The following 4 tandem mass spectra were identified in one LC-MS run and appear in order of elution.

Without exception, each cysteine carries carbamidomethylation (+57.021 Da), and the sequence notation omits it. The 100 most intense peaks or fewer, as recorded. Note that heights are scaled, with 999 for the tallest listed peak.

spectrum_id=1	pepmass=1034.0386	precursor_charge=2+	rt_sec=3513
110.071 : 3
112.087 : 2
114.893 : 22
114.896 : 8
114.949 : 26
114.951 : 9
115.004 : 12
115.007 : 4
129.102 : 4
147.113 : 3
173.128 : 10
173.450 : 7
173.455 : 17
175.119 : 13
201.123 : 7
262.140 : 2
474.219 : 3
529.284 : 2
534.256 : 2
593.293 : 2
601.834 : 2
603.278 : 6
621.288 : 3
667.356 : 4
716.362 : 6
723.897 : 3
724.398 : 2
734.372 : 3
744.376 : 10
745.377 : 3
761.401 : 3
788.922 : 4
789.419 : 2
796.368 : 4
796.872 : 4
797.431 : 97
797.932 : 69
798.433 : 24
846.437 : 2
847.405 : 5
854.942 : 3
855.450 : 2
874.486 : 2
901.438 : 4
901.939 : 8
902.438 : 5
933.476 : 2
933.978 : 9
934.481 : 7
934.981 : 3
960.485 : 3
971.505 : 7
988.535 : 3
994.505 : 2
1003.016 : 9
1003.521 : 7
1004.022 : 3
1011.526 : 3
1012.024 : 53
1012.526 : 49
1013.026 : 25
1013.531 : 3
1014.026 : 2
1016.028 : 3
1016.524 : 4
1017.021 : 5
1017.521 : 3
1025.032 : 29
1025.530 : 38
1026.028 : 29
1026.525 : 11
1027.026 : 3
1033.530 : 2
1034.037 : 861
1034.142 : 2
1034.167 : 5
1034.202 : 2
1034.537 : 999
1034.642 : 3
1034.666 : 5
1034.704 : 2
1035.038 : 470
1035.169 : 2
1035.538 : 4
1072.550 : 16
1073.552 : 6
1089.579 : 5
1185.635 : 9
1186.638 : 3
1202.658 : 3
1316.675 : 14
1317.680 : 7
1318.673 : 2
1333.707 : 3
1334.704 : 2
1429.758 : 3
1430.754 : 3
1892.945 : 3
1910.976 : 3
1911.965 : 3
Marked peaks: 175.119 -> y1, 761.401 -> y6, 874.486 -> y7, 988.535 -> y8, 1089.579 -> y9, 1202.658 -> y10, 601.834 -> y10^2+, 1333.707 -> y11, 667.356 -> y11^2+, 723.897 -> y12^2+, 797.431 -> y13^2+, 854.942 -> y14^2+, 933.978 -> y16^2+, 201.123 -> b2, 474.219 -> b5, 621.288 -> b6, 734.372 -> b7, 1892.945 -> b17, 529.284 -> y4-17, 744.376 -> y6-17, 971.505 -> y8-17, 1072.550 -> y9-17, 1185.635 -> y10-17, 1316.675 -> y11-17, 1429.758 -> y12-17, 788.922 -> y13-17^2+, 846.437 -> y14-17^2+, 603.278 -> b6-18, 716.362 -> b7-18, 847.405 -> b8-18, 960.485 -> b9-18, 173.128 -> a2, 593.293 -> a6, 1025.032 -> prec-18^2+, 1034.037 -> prec^2+, 112.087 -> immonium R-17, 724.398 -> y12^2+ isotope, 745.377 -> y6-17 isotope, 789.419 -> y13-17^2+ isotope, 797.932 -> y13^2+ isotope, 798.433 -> y13^2+ 2nd isotope, 855.450 -> y14^2+ isotope, 934.481 -> y16^2+ isotope, 934.981 -> y16^2+ 2nd isotope, 1025.530 -> prec-18^2+ isotope, 1026.028 -> prec-18^2+ 2nd isotope, 1026.525 -> prec-18^2+ 3rd isotope, 1073.552 -> y9-17 isotope, 1186.638 -> y10-17 isotope, 1317.680 -> y11-17 isotope, 1318.673 -> y11-17 2nd isotope, 1334.704 -> y11 isotope, 1430.754 -> y12-17 isotope
Call: TVGTDFIMITNISQTNRR
Estimated confidence: 0.99
Alternatives: nothing close
Molecular formula: C87H147N27O29S; Explained intensity: 43%; Taxon: Sulfurospirillum multivorans

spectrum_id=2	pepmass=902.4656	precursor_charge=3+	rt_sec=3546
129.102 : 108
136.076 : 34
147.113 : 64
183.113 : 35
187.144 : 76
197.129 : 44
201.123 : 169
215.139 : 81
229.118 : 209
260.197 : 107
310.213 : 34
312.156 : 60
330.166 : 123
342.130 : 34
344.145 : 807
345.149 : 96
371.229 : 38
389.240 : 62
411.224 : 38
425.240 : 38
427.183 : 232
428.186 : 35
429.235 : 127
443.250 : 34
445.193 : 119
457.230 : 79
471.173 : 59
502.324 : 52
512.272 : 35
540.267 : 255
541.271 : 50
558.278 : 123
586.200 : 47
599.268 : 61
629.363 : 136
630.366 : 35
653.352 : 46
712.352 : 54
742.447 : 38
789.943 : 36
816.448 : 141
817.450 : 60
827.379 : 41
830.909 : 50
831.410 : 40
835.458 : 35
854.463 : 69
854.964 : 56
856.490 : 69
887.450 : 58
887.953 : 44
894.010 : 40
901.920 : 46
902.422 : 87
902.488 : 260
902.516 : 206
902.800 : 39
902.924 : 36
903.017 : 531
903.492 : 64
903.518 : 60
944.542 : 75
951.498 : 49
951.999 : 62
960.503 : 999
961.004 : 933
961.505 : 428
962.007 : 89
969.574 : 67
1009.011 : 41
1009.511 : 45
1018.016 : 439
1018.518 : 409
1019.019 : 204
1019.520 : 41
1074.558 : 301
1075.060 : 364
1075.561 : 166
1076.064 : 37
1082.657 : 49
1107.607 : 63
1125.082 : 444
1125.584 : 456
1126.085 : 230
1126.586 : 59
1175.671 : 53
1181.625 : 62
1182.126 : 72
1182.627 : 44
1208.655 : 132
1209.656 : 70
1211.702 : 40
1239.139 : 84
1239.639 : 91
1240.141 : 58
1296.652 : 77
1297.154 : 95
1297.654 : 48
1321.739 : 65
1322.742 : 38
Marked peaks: 147.113 -> y1, 260.197 -> y2, 389.240 -> y3, 502.324 -> y4, 816.448 -> y7, 944.542 -> y8, 1107.607 -> y9, 1208.655 -> y10, 1321.739 -> y11, 789.943 -> y13^2+, 854.463 -> y14^2+, 960.503 -> y16^2+, 1018.016 -> y17^2+, 1074.558 -> y18^2+, 1125.082 -> y19^2+, 1181.625 -> y20^2+, 1239.139 -> y21^2+, 1296.652 -> y22^2+, 229.118 -> b2, 344.145 -> b3, 457.230 -> b4, 558.278 -> b5, 129.102 -> y1-18, 371.229 -> y3-18, 951.498 -> y16-18^2+, 1009.011 -> y17-18^2+, 540.267 -> b5-18, 653.352 -> b6-18, 201.123 -> a2, 429.235 -> a4, 187.144 -> int(LT-28), 197.129 -> int(LT-18), 215.139 -> int(LT), 312.156 -> int(DLT-18), 330.166 -> int(DLT), 342.130 -> int(PDE), 443.250 -> int(DLTI), 445.193 -> int(DDLT), 471.173 -> int(PDEE), 599.268 -> int(PDEEK), 712.352 -> int(PDEEKI), 136.076 -> immonium Y, 345.149 -> b3 isotope, 541.271 -> b5-18 isotope, 817.450 -> y7 isotope, 854.964 -> y14^2+ isotope, 951.999 -> y16-18^2+ isotope, 961.004 -> y16^2+ isotope, 961.505 -> y16^2+ 2nd isotope, 962.007 -> y16^2+ 3rd isotope, 1009.511 -> y17-18^2+ isotope, 1018.518 -> y17^2+ isotope, 1019.019 -> y17^2+ 2nd isotope, 1019.520 -> y17^2+ 3rd isotope, 1075.060 -> y18^2+ isotope, 1075.561 -> y18^2+ 2nd isotope, 1076.064 -> y18^2+ 3rd isotope, 1125.584 -> y19^2+ isotope, 1126.085 -> y19^2+ 2nd isotope, 1126.586 -> y19^2+ 3rd isotope, 1182.126 -> y20^2+ isotope, 1182.627 -> y20^2+ 2nd isotope, 1209.656 -> y10 isotope, 1239.639 -> y21^2+ isotope, 1240.141 -> y21^2+ 2nd isotope, 1297.154 -> y22^2+ isotope, 1297.654 -> y22^2+ 2nd isotope, 1322.742 -> y11 isotope
Call: IDDLTIDPDEEKITYKGQEIELK
Estimated confidence: 0.99
Alternatives: nothing close
Molecular formula: C119H193N27O44; Explained intensity: 80%; Taxon: Sulfurospirillum multivorans

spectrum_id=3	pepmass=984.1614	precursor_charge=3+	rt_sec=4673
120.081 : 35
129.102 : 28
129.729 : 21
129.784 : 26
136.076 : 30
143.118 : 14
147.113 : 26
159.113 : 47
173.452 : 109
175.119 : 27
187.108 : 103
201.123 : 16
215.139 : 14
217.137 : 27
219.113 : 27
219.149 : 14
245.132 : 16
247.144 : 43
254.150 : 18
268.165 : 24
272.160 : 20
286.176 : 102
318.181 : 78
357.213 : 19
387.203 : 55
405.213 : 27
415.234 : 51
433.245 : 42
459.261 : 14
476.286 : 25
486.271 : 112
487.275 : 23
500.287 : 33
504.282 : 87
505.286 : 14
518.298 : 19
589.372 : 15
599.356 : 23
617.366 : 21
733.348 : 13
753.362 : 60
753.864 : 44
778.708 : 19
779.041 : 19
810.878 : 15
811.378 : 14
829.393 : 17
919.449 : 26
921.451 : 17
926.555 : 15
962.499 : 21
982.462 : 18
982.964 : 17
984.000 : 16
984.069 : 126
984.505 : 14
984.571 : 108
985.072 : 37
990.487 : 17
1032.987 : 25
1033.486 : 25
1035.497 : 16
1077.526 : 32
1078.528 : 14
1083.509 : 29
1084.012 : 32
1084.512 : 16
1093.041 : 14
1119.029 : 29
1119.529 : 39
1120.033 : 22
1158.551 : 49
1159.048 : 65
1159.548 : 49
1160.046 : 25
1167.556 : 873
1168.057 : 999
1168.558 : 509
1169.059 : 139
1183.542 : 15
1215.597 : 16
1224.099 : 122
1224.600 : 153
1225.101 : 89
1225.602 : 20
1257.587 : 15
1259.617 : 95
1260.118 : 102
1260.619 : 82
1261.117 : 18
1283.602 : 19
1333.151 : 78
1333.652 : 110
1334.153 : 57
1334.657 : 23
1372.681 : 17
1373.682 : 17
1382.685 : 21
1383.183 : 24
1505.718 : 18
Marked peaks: 175.119 -> y1, 962.499 -> y7, 1077.526 -> y8, 1505.718 -> y12, 753.362 -> y12^2+, 810.878 -> y13^2+, 982.462 -> y16^2+, 1032.987 -> y17^2+, 1083.509 -> y18^2+, 1119.029 -> y19^2+, 1167.556 -> y20^2+, 1224.099 -> y21^2+, 1259.617 -> y22^2+, 1333.151 -> y23^2+, 1382.685 -> y24^2+, 187.108 -> b2, 286.176 -> b3, 433.245 -> b4, 504.282 -> b5, 617.366 -> b6, 1158.551 -> y20-18^2+, 1373.682 -> y24-18^2+, 268.165 -> b3-18, 415.234 -> b4-18, 486.271 -> b5-18, 599.356 -> b6-18, 159.113 -> a2, 476.286 -> a5, 589.372 -> a6, 215.139 -> int(TI), 219.113 -> int(FA), 219.149 -> int(VF-28), 247.144 -> int(VF), 318.181 -> int(VFA), 120.081 -> immonium F, 136.076 -> immonium Y, 487.275 -> b5-18 isotope, 505.286 -> b5 isotope, 753.864 -> y12^2+ isotope, 811.378 -> y13^2+ isotope, 982.964 -> y16^2+ isotope, 1033.486 -> y17^2+ isotope, 1078.528 -> y8 isotope, 1084.012 -> y18^2+ isotope, 1084.512 -> y18^2+ 2nd isotope, 1119.529 -> y19^2+ isotope, 1120.033 -> y19^2+ 2nd isotope, 1159.048 -> y20-18^2+ isotope, 1159.548 -> y20-18^2+ 2nd isotope, 1160.046 -> y20-18^2+ 3rd isotope, 1168.057 -> y20^2+ isotope, 1168.558 -> y20^2+ 2nd isotope, 1169.059 -> y20^2+ 3rd isotope, 1224.600 -> y21^2+ isotope, 1225.101 -> y21^2+ 2nd isotope, 1225.602 -> y21^2+ 3rd isotope, 1260.118 -> y22^2+ isotope, 1260.619 -> y22^2+ 2nd isotope, 1261.117 -> y22^2+ 3rd isotope, 1333.652 -> y23^2+ isotope, 1334.153 -> y23^2+ 2nd isotope, 1334.657 -> y23^2+ 3rd isotope, 1383.183 -> y24^2+ isotope
Call: SVVFALPATTTIEDAIEDDRMYIHSR
Estimated confidence: 0.99
Alternatives: nothing close
Molecular formula: C129H204N34O43S; Explained intensity: 83%

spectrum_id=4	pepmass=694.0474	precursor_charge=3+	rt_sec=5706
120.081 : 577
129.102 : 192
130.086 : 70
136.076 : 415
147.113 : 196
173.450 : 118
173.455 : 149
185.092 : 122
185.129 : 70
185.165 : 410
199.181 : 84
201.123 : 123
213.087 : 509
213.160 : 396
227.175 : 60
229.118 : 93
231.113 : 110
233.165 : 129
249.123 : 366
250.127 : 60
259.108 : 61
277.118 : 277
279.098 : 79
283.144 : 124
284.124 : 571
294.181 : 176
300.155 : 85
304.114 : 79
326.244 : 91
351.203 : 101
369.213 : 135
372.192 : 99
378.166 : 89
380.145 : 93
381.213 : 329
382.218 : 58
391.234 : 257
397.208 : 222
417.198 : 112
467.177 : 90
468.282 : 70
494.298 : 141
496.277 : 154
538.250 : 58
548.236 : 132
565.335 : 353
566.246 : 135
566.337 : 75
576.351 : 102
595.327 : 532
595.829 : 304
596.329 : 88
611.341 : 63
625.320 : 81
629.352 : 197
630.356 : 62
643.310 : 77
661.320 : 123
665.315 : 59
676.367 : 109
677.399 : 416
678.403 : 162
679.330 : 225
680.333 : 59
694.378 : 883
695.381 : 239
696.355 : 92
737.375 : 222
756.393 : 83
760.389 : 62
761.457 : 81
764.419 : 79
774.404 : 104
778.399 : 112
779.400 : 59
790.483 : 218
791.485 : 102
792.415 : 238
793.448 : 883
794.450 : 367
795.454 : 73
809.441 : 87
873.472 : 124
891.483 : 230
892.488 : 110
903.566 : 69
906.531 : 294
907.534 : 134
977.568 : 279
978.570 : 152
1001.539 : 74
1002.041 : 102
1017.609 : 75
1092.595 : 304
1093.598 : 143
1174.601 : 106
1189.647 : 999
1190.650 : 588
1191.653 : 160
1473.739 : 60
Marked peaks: 147.113 -> y1, 294.181 -> y2, 381.213 -> y3, 494.298 -> y4, 565.335 -> y5, 793.448 -> y7, 906.531 -> y8, 977.568 -> y9, 1092.595 -> y10, 1189.647 -> y11, 595.327 -> y11^2+, 213.160 -> b2, 326.244 -> b3, 629.352 -> b6, 792.415 -> b7, 891.483 -> b8, 1174.601 -> b11, 129.102 -> y1-18, 130.086 -> y1-17, 676.367 -> y6-18, 611.341 -> b6-18, 774.404 -> b7-18, 873.472 -> b8-18, 185.165 -> a2, 764.419 -> a7, 185.092 -> int(PD-28), 185.129 -> int(AL), 199.181 -> int(LL-28), 201.123 -> int(LS), 213.087 -> int(PD), 227.175 -> int(LL), 229.118 -> int(VE), 279.098 -> int(DY), 284.124 -> int(PDA), 300.155 -> int(DAL), 304.114 -> int(STD), 378.166 -> int(DYV), 380.145 -> int(TDY), 397.208 -> int(PDAL), 417.198 -> int(LSTD), 467.177 -> int(STDY), 496.277 -> int(PDALV), 625.320 -> int(PDALVE), 120.081 -> immonium F, 136.076 -> immonium Y, 382.218 -> y3 isotope, 566.337 -> y5 isotope, 595.829 -> y11^2+ isotope, 596.329 -> y11^2+ 2nd isotope, 630.356 -> b6 isotope, 794.450 -> y7 isotope, 795.454 -> y7 2nd isotope, 892.488 -> b8 isotope, 907.534 -> y8 isotope, 978.570 -> y9 isotope, 1093.598 -> y10 isotope, 1190.650 -> y11 isotope, 1191.653 -> y11 2nd isotope
Call: VLLSTDYVPDALVEALSFK
Estimated confidence: 0.99
Alternatives: nothing close
Molecular formula: C97H154N20O30; Explained intensity: 67%; Taxon: Sulfurospirillum multivorans

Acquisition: Organisms in this study: Sulfurospirillum multivorans and Sulfurospirillum cavolei NBRC 109482. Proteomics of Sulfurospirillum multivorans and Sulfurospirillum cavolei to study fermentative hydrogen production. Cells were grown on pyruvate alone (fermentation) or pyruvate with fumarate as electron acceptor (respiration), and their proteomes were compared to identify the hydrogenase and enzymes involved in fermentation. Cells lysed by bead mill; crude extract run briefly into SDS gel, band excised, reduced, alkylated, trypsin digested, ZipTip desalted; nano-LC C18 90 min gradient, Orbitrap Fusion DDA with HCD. The sample: material: cells; extract: crude extract, short SDS gel cleanup. Protein cleavage by trypsin. These are HCD spectra acquired on Orbitrap Fusion.